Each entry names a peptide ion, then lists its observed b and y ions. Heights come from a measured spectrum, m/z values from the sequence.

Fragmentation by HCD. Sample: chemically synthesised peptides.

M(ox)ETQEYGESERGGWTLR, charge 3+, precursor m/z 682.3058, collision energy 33
175.119 18 y1
277.085 28 b2
288.203 2 y2
378.133 9 b3
423.241 8 y7++
531.278 22 y9++
595.799 4 y10++
624.310 56 y11++
689.373 8 y6
705.842 85 y12++
770.363 65 y13++
834.392 70 y14++
884.916 100 y15++
949.437 26 y16++

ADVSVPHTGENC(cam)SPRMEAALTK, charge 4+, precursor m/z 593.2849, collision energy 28
147.113 5 y1
187.071 19 b2
248.160 4 y2
286.140 5 b3
361.245 1 y3
373.172 2 b4
552.298 1 y10++
555.596 1 y15+++
601.282 11 y16+++
632.313 1 y11++
633.633 100 y17+++
666.656 13 y18+++
689.334 1 y12++
695.667 34 y19+++
728.689 34 y20+++
767.032 17 y21+++
782.366 7 y14++
832.890 14 y15++
901.420 4 y16++
949.946 18 y17++
969.925 1 b18++

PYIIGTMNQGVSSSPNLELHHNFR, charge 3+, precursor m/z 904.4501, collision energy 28
175.119 5 y1
261.123 100 b2
287.148 1 y4++
322.187 4 y2
355.678 4 y5++
374.207 73 b3
412.220 3 y6++
436.230 8 y3
476.741 2 y7++
487.292 15 b4
533.283 1 y8++
544.313 5 b5
573.289 19 y4
590.305 1 y9++
638.831 14 y10++
645.361 4 b6
682.347 6 y11++
710.348 13 y5
725.863 4 y12++
769.379 16 y13++
776.401 2 b7
818.913 3 y14++
823.432 9 y6
847.424 17 y15++
890.444 2 b8
911.453 6 y16++
952.475 7 y7
968.475 17 y17++
1018.503 3 b9
1033.995 12 y18++
1065.559 2 y8
1075.524 3 b10
1084.519 12 y19++
1113.029 65 y20++
1169.572 42 y21++
1174.593 5 b11
1179.602 3 y9
1226.114 21 y22++
1261.625 2 b12
1276.655 15 y10
1307.645 5 y23++
1363.687 4 y11
1450.719 3 y12
1537.751 9 y13
1693.840 3 y15

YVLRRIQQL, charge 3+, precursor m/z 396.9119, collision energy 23
132.102 17 y1
260.160 7 y2
263.139 7 b2
344.716 1 b5++
401.258 1 b6++
407.256 2 y6++
463.798 53 y7++
465.288 38 b7++
513.333 48 y8++
529.317 100 b8++

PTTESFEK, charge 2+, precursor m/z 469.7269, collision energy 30
147.113 54 y1
199.108 100 b2
276.155 15 y2
300.155 5 b3
423.224 9 y3
429.198 9 b4
510.256 22 y4
639.298 14 y5
740.346 67 y6
841.394 33 y7

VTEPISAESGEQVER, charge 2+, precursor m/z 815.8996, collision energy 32
175.119 8 y1
201.123 12 b2
304.162 6 y2
330.166 3 b3
403.230 4 y3
427.219 6 b4
531.289 9 y4
540.303 2 b5
546.252 1 y10++
602.794 1 y11++
627.335 2 b6
651.320 66 y12++
660.331 3 y5
698.372 2 b7
715.842 3 y13++
717.353 18 y6
804.385 38 y7
827.415 1 b8
933.427 39 y8
1004.464 35 y9
1091.496 100 y10
1204.580 16 y11
1301.633 60 y12
1430.676 6 y13

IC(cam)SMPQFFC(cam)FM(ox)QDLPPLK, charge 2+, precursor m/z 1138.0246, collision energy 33
147.113 2 y1
274.122 17 b2
357.250 11 y3
361.154 40 b3
454.302 100 y4
492.194 2 b4
567.386 14 y5
810.472 2 y7
843.905 2 y13++
892.431 16 y14++
957.507 2 y8
1104.576 3 y9
1264.606 7 y10
1411.675 6 y11
1558.743 5 y12

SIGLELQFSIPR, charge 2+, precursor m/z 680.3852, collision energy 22
175.119 24 y1
201.123 47 b2
258.145 17 b3
272.172 100 y2
385.256 38 y3
472.288 55 y4
500.271 15 b5
580.327 32 y10++
613.356 11 b6
619.356 53 y5
741.414 15 b7
747.415 39 y6
860.499 50 y7
888.483 48 b8
975.515 15 b9
989.541 48 y8
1088.599 33 b10
1159.647 69 y10

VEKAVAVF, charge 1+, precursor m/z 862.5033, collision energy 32
229.118 13 b2
428.250 100 b4
527.319 53 b5
598.356 64 b6
634.392 13 y6
697.424 46 b7

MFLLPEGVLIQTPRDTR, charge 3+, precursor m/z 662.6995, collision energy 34
175.119 5 y1
276.167 24 y2
279.116 41 b2
391.194 1 y3
392.200 24 b3
493.773 1 y8++
505.284 1 b4
550.315 3 y9++
599.849 1 y10++
602.337 1 b5
628.359 15 y11++
644.347 2 y5
692.881 6 y12++
741.407 100 y13++
745.395 1 y6
797.949 16 y14++
798.453 9 b14++
854.491 15 y15++
873.454 1 y7
928.025 3 y16++
986.538 1 y8
1099.622 1 y9
1255.712 1 y11

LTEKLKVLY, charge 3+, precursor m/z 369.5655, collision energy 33
182.081 100 y1
215.139 6 b2
295.165 19 y2
344.182 1 b3
357.231 6 b6++
382.257 5 y6++
394.234 2 y3
406.766 8 b7++
472.277 30 b4
497.303 4 y8++
522.329 11 y4
585.361 7 b5
635.413 7 y5
713.456 6 b6
763.508 11 y6
812.524 10 b7

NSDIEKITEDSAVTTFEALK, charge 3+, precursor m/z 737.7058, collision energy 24
147.113 9 y1
202.082 18 b2
317.109 12 b3
331.234 3 y3
405.224 8 y7++
430.193 4 b4
460.277 4 y4
559.236 3 b5
573.270 12 b10++
607.345 14 y5
616.786 24 b11++
652.304 15 b12++
701.838 10 b13++
708.393 33 y6
752.362 11 b14++
800.415 9 b7
809.440 100 y7
891.462 17 y16++
901.463 3 b8
908.509 50 y8
948.004 3 y17++
979.546 15 y9
1005.518 24 y18++
1049.034 3 y19++
1066.578 3 y10
1145.532 4 b10
1181.605 4 y11
1232.564 4 b11
1303.601 18 b12